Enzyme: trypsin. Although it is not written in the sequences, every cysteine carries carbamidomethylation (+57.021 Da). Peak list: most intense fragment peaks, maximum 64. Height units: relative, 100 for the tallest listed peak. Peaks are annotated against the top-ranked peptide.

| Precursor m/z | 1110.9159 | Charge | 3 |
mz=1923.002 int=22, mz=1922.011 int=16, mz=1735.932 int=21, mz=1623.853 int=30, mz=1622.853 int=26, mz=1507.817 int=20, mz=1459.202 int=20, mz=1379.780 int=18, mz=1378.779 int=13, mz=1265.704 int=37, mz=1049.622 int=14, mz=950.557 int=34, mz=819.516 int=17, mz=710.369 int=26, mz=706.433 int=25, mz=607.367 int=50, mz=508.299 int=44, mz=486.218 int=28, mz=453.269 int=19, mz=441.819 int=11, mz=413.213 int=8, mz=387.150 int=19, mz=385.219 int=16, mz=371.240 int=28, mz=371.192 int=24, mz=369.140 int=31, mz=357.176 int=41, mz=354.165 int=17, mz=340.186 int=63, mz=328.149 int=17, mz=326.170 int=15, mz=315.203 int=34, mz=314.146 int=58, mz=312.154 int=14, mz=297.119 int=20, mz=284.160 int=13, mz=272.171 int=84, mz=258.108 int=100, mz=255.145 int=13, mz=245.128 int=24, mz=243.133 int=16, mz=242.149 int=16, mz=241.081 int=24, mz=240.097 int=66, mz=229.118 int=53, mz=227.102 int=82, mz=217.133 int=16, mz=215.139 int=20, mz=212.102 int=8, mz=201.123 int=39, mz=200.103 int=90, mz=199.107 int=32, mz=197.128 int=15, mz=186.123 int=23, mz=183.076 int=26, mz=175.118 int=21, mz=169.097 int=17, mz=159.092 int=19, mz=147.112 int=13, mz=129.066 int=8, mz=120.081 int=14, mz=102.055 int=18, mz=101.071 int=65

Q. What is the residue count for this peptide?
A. A total of 28 residues.

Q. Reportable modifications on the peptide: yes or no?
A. Negative.

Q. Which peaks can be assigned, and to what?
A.
175.118,y1
272.171,y2
371.240,y3
186.123,y3²⁺
508.299,y4
607.367,y5
706.433,y6
819.516,y7
950.557,y8
1049.622,y9
1265.704,y11
1378.779,y12
1507.817,y13
1622.853,y14
1735.932,y15
1922.011,y16
229.118,b2
357.176,b3
486.218,b4
255.145,y2-NH3
201.123,a2
328.149,internal TPE
340.186,internal PEL
369.140,internal EQE-H2O
371.192,internal QEL
387.150,internal EQE
453.269,internal PELL
710.369,internal PELLQE
101.071,imm(Q)
102.055,imm(E)
159.092,imm(W)
1379.780,y12 iso1
1623.853,y14 iso1
1923.002,y16 iso1

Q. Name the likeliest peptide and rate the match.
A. VEQELTPELLQEWLDELSEVMLVVHVPR
Confidence in the match: near certain, 99%

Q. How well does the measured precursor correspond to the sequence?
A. +1.2 ppm, based on a calculated m/z of 1110.9145.

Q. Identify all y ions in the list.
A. y1, y2, y3, y4, y5, y6, y7, y8, y9, y11, y12, y13, y14, y15 and y16.

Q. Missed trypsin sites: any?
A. No missed sites.